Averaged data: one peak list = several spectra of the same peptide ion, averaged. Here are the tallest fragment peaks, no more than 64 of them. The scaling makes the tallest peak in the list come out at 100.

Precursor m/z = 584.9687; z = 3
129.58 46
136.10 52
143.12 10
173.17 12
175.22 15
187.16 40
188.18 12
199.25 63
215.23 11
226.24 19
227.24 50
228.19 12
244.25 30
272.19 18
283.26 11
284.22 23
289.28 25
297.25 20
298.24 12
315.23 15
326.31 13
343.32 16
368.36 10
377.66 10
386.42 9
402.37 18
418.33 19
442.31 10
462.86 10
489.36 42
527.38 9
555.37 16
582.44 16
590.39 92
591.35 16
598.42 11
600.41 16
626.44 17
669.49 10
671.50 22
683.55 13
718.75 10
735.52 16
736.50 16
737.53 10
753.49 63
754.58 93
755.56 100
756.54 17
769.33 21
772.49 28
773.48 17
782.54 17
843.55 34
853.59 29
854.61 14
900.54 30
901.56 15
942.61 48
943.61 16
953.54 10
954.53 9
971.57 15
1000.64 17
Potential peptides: {"VKPGESALAFYTAENR": "near certain"}
Molecular formula: C78H121N21O25
Theoretical neutral mass: 1751.8842 Da
Matched intensity: 35%
Bond coverage: 10 of 15
Matched peaks:
y5	590.39
y6	753.49
Imm-Y	136.10
y4	489.36
y7	900.54
b9	853.59
y2	289.28
a3	297.25
y3	418.33
y2-NH3	272.19
b10	1000.64
b8	782.54
y5 isotope	591.35
b11++	582.44
y1	175.22
y7 isotope	901.56
y8	971.57
b9 isotope	854.61
b6	598.42
b7	669.49

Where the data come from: The sample derives from Zea mays. Precursors were fragmented using HCD. Low-resolution MS/MS; allow 0.5 m/z on fragment masses.